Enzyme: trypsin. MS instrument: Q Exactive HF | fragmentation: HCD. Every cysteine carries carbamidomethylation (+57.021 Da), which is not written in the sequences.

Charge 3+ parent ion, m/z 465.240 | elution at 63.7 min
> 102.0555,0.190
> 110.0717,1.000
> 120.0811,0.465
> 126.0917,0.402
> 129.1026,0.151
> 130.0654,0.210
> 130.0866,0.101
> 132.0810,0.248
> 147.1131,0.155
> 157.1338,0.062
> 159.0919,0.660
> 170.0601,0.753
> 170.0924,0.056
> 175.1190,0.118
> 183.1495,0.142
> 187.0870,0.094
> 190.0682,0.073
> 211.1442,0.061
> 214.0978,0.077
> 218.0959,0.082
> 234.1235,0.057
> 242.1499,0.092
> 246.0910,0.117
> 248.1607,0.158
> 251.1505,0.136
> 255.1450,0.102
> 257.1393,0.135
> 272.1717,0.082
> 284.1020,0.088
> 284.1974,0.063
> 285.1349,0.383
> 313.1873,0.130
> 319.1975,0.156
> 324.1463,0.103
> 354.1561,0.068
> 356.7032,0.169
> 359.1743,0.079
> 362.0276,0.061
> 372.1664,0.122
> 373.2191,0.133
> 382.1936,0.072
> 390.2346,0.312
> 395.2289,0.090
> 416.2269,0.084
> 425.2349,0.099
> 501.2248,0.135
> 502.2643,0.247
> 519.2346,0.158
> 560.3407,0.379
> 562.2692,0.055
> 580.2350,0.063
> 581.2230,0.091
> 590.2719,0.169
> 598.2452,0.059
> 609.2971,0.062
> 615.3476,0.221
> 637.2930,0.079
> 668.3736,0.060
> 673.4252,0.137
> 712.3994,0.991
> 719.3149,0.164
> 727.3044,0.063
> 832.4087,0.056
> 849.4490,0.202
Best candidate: WNMLHPLETPR
Confidence in the match: 99%
Modified residues: none; Theoretical neutral mass: 1392.6972 Da; Bond coverage: 7 of 10; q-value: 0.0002; Measured neutral mass: 1392.698 Da; Residues whose order the peaks leave open: W1-L4
Marked peaks:
> 102.0555,0.190 (immonium E)
> 110.0717,1.000 (immonium H)
> 120.0811,0.465 (?)
> 126.0917,0.402 (?)
> 129.1026,0.151 (?)
> 130.0654,0.210 (?)
> 130.0866,0.101 (?)
> 132.0810,0.248 (?)
> 147.1131,0.155 (?)
> 157.1338,0.062 (?)
> 159.0919,0.660 (immonium W)
> 170.0601,0.753 (?)
> 170.0924,0.056 (?)
> 175.1190,0.118 (y1)
> 183.1495,0.142 (?)
> 187.0870,0.094 (?)
> 190.0682,0.073 (?)
> 211.1442,0.061 (?)
> 214.0978,0.077 (?)
> 218.0959,0.082 (?)
> 234.1235,0.057 (?)
> 242.1499,0.092 (?)
> 246.0910,0.117 (?)
> 248.1607,0.158 (?)
> 251.1505,0.136 (?)
> 255.1450,0.102 (y2-NH3)
> 257.1393,0.135 (?)
> 272.1717,0.082 (y2)
> 284.1020,0.088 (b2-NH3)
> 284.1974,0.063 (?)
> 285.1349,0.383 (?)
> 313.1873,0.130 (?)
> 319.1975,0.156 (?)
> 324.1463,0.103 (?)
> 354.1561,0.068 (?)
> 356.7032,0.169 (y6 2+)
> 359.1743,0.079 (internal NML)
> 362.0276,0.061 (?)
> 372.1664,0.122 (?)
> 373.2191,0.133 (y3)
> 382.1936,0.072 (internal MLH)
> 390.2346,0.312 (?)
> 395.2289,0.090 (?)
> 416.2269,0.084 (y7-H2O 2+)
> 425.2349,0.099 (y7 2+)
> 501.2248,0.135 (?)
> 502.2643,0.247 (y4)
> 519.2346,0.158 (?)
> 560.3407,0.379 (?)
> 562.2692,0.055 (?)
> 580.2350,0.063 (?)
> 581.2230,0.091 (?)
> 590.2719,0.169 (?)
> 598.2452,0.059 (?)
> 609.2971,0.062 (?)
> 615.3476,0.221 (y5)
> 637.2930,0.079 (?)
> 668.3736,0.060 (?)
> 673.4252,0.137 (?)
> 712.3994,0.991 (y6)
> 719.3149,0.164 (?)
> 727.3044,0.063 (?)
> 832.4087,0.056 (?)
> 849.4490,0.202 (?)